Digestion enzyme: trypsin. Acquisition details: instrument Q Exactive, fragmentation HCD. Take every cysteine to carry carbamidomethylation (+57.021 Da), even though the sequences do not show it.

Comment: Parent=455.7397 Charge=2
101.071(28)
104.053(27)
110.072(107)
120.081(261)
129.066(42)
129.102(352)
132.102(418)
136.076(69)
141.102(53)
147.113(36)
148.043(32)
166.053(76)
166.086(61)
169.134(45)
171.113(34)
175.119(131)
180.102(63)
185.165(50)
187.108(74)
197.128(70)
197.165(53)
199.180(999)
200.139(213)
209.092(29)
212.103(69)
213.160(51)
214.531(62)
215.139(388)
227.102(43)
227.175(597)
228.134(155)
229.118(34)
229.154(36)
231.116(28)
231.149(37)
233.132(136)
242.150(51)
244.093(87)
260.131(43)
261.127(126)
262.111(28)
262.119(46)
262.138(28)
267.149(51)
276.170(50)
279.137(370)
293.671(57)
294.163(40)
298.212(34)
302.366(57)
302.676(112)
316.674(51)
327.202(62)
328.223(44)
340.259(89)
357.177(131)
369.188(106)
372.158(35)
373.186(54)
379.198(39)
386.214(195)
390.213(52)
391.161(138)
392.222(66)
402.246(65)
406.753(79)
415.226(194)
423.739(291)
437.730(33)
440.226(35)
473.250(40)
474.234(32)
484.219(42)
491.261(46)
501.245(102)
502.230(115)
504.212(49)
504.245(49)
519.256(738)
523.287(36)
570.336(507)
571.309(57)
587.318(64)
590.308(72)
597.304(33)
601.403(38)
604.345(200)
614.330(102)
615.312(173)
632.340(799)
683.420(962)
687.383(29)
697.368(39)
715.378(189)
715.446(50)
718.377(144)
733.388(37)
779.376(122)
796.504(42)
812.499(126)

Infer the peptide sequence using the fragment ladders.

Precursor m/z 455.7397 at 2+ works out to 909.465 Da neutral mass.

Stepping through the y ions from the C-terminus, beginning from water plus a proton (19.018):
y1 132.102: +113.084 = L/I
y2 279.137: +147.035 = M(+15.99)
y3 392.222: +113.085 = L/I
Subtract the last y ion from the whole peptide (MH+): 518.25 = an open gap

b ladder as read from the N-terminus, with a proton (1.007) as the base:
b2 276.170: +275.163 = a gap that fits F + K (order open)
b3 390.213: +114.043 = N
b4 519.256: +129.043 = E
b5 632.340: +113.084 = L/I
b6 779.376: +147.036 = M(+15.99)
The last b ion falls 113.09 short of MH+ minus water, which corresponds to L/I

Partial sequence: [275.163]NELM[Oxidation]L. Any L could be I.

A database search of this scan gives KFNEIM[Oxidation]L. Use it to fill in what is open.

The gap of 275.163 is KF, calculated 275.163.
The peptide's calculated mass is 909.463 Da.

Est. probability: 0.98
Ion assignments: 104.053 imm. M, 120.081 imm. F, 132.102 y1, 215.139 y2-CH4SO, 260.131 b4++, 261.127 y2-H2O, 276.170 b2, 279.137 y2, 316.674 b5++, 328.223 y3-CH4SO, 357.177 NEI internal, 373.186 b3-NH3, 390.213 b3, 391.161 FNE internal, 392.222 y3, 423.739 prec-CH4SO++, 491.261 a4, 501.245 b4-H2O, 502.230 b4-NH3, 504.212 NEIM[Oxidation] internal, 504.245 FNEI internal, 519.256 b4, 571.309 y5-CH4SO, 604.345 a5, 614.330 b5-H2O, 615.312 b5-NH3, 632.340 b5, 715.378 b6-CH4SO, 718.377 y6-CH4SO, 779.376 b6